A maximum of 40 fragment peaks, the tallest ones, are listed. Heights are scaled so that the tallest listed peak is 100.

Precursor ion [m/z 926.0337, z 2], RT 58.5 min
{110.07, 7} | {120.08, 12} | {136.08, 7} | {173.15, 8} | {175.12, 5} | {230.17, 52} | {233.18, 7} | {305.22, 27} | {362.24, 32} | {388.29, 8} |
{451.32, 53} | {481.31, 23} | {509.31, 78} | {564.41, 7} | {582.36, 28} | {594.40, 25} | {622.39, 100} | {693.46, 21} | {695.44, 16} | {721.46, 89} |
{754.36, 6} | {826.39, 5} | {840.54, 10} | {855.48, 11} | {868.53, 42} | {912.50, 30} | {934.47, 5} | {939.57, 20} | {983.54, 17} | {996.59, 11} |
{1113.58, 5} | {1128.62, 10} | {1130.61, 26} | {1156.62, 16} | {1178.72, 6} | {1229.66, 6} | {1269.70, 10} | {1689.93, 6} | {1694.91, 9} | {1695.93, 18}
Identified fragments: imm(F) 120.08, cleaved tag 305.22, b(1)+ 362.24, y(1)+ 451.32, a(2)+ 481.31, b(2)+ 509.31, y(2)+ 582.36, a(3)+ 594.40, b(3)+ 622.39, a(4)+ 693.46, y(3)+ 695.44, b(4)+ 721.46, y(4)+ 855.48, b(5)+ 868.53, y(5)+ 912.50, b(6)+ 939.57, y(6)+ 983.54, b(7)+ 996.59, y(7)-NH3+ 1113.58, a(8)+ 1128.62, y(7)+ 1130.61, b(8)+ 1156.62, y(8)+ 1229.66, b(9)+ 1269.70
First choice: [TMTpro]-GFLVFAGC[Carbamidomethyl]LMK[TMTpro] 99%
Precursor error: +4.6 ppm; Bonds covered: 10 of 10; Protein match: D-beta-hydroxybutyrate dehydrogenase, mitochondrial (Bdh1, Q80XN0); Protein positions: 79-89; Measured neutral mass: 1850.053 Da

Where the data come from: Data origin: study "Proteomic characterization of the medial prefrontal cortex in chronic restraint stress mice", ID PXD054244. Sample organism: Mus musculus. Recorded for this sample: material: medial prefrontal cortex. The digestion used trypsin. The peptides were measured on Orbitrap Fusion Lumos.